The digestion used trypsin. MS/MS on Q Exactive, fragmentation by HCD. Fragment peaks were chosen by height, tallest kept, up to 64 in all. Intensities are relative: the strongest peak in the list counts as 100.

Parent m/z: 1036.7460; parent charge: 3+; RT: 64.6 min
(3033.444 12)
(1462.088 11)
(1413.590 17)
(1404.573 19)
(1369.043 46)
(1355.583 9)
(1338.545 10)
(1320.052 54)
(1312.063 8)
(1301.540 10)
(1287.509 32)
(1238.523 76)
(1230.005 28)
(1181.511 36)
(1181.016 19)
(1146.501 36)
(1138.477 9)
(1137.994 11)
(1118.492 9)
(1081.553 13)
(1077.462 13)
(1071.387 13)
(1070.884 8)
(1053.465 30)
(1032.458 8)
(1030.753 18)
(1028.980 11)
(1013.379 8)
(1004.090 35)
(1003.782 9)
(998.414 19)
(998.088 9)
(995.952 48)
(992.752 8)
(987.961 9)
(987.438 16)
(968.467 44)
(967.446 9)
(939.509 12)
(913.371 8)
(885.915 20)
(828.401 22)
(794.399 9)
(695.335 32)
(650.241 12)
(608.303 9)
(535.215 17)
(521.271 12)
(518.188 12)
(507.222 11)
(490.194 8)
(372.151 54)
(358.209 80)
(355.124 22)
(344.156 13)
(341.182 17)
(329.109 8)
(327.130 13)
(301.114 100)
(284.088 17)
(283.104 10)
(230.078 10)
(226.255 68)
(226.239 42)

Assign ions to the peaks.
ion	m/z
y3	358.209
y4	521.271
y5	608.303
y6	695.335
y7	794.399
y9	968.467
y10	1081.553
y15(2+)	828.401
y16(2+)	885.915
y17(2+)	967.446
y18(2+)	995.952
y19(2+)	1053.465
y21(2+)	1146.501
y22(2+)	1230.005
y23(2+)	1287.509
y24(2+)	1369.043
y25(2+)	1404.573
y26(2+)	1462.088
b3	301.114
b4	372.151
b5	535.215
b6	650.241
b19(2+)	1070.884
y3-17	341.182
y18-17(2+)	987.438
y21-17(2+)	1137.994
y22-98(2+)	1181.016
y23-98(2+)	1238.523
y24-98(2+)	1320.052
y25-98(2+)	1355.583
b3-18	283.104
b3-17	284.088
b4-17	355.124
b5-17	518.188
a4	344.156
a5	507.222
p-98(3+)	1004.090
p-18(3+)	1030.753
ND internal	230.078
b19(2+) 13C	1071.387
y22-98(2+) 13C	1181.511

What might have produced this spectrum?
- ANDAYDS(+79.97)GEDGYDSSRDEISSVSSYPNK | 0.99

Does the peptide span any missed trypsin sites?
Yes, 1; the enzyme did not cut after R16.

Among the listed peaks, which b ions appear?
b3, b4, b5, b6 and b19.

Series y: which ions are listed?
y3, y4, y5, y6, y7, y9, y10, y15, y16, y17, y18, y19, y21, y22, y23, y24, y25 and y26.

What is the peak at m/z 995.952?
Ion y18(2+) is the peak at m/z 995.952: the last 18 residues (GYDSSRDEISSVSSYPNK), charge 2+.